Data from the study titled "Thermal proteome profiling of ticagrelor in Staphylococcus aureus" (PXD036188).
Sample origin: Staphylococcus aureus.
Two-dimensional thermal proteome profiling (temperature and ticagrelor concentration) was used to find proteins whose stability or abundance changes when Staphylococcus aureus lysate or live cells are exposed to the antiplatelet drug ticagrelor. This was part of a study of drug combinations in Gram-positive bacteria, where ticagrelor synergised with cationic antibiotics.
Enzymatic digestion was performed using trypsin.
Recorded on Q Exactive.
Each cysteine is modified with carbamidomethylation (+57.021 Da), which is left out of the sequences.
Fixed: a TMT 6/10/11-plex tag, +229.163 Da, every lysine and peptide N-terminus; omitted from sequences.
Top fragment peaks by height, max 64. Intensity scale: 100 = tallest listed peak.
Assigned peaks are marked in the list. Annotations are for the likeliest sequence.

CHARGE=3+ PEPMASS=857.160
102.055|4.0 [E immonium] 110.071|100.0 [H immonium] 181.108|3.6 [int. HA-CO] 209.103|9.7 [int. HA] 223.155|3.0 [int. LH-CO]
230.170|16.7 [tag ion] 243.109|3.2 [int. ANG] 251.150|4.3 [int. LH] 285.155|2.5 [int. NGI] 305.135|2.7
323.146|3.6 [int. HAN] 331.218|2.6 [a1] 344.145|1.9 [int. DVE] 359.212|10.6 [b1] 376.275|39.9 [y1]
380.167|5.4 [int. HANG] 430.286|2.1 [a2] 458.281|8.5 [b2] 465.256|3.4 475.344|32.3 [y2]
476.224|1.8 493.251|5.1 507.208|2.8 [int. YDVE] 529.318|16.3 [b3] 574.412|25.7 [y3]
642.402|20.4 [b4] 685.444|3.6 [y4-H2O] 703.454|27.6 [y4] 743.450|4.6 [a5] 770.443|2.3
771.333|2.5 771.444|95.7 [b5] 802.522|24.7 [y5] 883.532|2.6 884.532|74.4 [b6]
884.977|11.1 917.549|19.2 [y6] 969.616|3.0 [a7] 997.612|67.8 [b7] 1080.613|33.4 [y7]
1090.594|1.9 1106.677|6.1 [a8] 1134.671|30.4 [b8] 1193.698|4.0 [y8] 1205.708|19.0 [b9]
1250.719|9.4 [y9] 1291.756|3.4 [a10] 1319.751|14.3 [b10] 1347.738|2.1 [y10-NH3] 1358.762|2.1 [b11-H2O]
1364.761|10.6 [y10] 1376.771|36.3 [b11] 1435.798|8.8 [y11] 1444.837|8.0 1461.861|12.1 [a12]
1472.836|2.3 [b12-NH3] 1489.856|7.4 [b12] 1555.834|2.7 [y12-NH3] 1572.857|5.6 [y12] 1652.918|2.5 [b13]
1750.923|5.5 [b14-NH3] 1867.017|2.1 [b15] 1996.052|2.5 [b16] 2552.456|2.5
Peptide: EVALEILHANGIYDVEVVK (very strong, 99%)
PTMs: only the fixed ones
Elemental formula: C112[13C]8H195N25[15N]2O34
Calculated mass: 2568.4569 Da
Bonds covered: 18 of 18
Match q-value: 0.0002
Precursor neutral mass: 2568.458 Da
Residues whose order the peaks leave open: none